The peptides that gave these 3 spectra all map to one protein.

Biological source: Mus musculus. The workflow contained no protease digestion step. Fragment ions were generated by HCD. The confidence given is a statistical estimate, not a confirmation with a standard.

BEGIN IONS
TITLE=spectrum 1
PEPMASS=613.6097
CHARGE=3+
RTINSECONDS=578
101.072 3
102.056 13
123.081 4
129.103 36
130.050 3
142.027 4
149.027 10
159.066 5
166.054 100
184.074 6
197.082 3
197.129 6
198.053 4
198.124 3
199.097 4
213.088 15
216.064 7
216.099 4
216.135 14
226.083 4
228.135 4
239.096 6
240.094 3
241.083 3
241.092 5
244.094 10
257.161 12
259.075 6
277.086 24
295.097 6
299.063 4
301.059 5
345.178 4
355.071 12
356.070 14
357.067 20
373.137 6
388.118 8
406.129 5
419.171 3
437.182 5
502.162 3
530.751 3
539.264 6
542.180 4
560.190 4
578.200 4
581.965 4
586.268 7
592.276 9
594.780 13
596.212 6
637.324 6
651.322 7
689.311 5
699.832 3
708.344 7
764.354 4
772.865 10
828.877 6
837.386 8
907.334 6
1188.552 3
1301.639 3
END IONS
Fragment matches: 166.054 = y1 +M[+15.9949], 295.097 = y2 +E, 216.135 = b2 +SK, 345.178 = b3 +E, 689.311 = b6 +NTE, 530.751 = b9(2+) +KNE, 1188.552 = b10 +Q, 594.780 = b10(2+), 1301.639 = b11 +I, 651.322 = b11(2+), 708.344 = b12(2+) +N, 772.865 = b13(2+) +E, 837.386 = b14(2+) +E, 277.086 = y2-H2O, 406.129 = y3-H2O, 198.124 = b2-H2O, 586.268 = b10-NH3(2+), 699.832 = b12-NH3(2+), 764.354 = b13-NH3(2+), 828.877 = b14-NH3(2+), 592.276 = p-CH4SO(3+), 216.099 = internal-NT, 226.083 = internal-EN-H2O, 228.135 = internal-IN, 244.094 = internal-EN, 373.137 = internal-NEE, 101.072 = Q immonium, 102.056 = E immonium
Likeliest peptide: SKENTEKNEQINEEM[+15.9949] (prob. 0.99)

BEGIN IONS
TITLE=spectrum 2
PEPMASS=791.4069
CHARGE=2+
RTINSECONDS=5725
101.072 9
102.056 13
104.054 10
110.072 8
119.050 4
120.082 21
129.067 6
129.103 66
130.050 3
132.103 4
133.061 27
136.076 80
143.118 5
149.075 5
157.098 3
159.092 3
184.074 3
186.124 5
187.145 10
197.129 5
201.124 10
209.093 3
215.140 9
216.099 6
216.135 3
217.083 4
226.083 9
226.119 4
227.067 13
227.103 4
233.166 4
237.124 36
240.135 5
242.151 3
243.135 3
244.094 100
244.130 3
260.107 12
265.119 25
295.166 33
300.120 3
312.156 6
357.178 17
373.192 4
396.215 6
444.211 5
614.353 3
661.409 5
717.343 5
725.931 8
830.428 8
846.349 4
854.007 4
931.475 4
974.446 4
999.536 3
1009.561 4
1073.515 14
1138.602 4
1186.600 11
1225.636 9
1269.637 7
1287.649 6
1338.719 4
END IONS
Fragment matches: 132.103 = y1 +L, 295.166 = y2 +Y, 396.215 = y3 +T, 1009.561 = y9, 1138.602 = y10 +E, 1225.636 = y11 +S, 1338.719 = y12 +L, 244.094 = b2 +DQ, 357.178 = b3 +L, 444.211 = b4 +S, 846.349 = b8, 974.446 = b9 +K, 1073.515 = b10 +V, 1186.600 = b11 +I, 1287.649 = b12 +T, 226.083 = b2-H2O, 227.067 = b2-NH3, 1269.637 = b12-H2O, 717.343 = b13-NH3(2+), 216.099 = a2, 187.145 = internal-IT-CO, 197.129 = internal-IT-H2O, 201.124 = internal-LS, 215.140 = internal-IT, 216.135 = internal-SK, 217.083 = internal-SE, 237.124 = internal-TY-CO, 242.151 = internal-QL, 265.119 = internal-TY, 101.072 = Q immonium, 102.056 = E immonium, 136.076 = Y immonium
Likeliest peptide: DQLSEDASKVITYL (prob. 0.99)

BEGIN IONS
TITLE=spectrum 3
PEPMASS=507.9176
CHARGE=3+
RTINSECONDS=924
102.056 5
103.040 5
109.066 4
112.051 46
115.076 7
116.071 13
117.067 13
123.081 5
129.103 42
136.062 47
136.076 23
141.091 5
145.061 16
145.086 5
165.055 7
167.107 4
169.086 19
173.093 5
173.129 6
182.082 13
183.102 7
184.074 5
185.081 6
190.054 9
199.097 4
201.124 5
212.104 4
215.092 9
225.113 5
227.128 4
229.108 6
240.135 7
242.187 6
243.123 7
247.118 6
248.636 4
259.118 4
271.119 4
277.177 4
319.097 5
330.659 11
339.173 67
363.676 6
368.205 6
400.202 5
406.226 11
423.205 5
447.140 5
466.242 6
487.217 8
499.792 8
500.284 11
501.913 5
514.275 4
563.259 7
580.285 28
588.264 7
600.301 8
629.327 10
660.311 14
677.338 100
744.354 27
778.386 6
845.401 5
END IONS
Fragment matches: 182.082 = y1 +Y, 466.242 = y3 +RQ, 580.285 = y4 +N, 677.338 = y5 +P, 339.173 = y5(2+), 778.386 = y6 +T, 145.061 = b2 +GS, 500.284 = b5 +LKN, 629.327 = b6 +E, 744.354 = b7 +D, 845.401 = b8 +T, 423.205 = b8(2+), 225.113 = y3-NH3(2+), 563.259 = y4-NH3, 660.311 = y5-NH3, 330.659 = y5-NH3(2+), 240.135 = b3-H2O, 363.676 = b7-H2O(2+), 117.067 = a2, 501.913 = p-H2O(3+), 173.129 = internal-SL-CO, 201.124 = internal-SL, 212.104 = internal-PN, 242.187 = internal-LK, 368.205 = internal-PNR, 487.217 = internal-KNED, 102.056 = E immonium, 136.076 = Y immonium
Likeliest peptide: GSLKNEDTPNRQY (prob. 0.99)

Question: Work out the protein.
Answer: Secretogranin-2 (Scg2, Q03517).

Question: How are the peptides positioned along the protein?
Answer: SKENTEKNEQINEEM (270-284), DQLSEDASKVITYL (303-316), GSLKNEDTPNRQY (572-584).

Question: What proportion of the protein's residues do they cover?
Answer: Covered: 42 of 617 residues = 7%.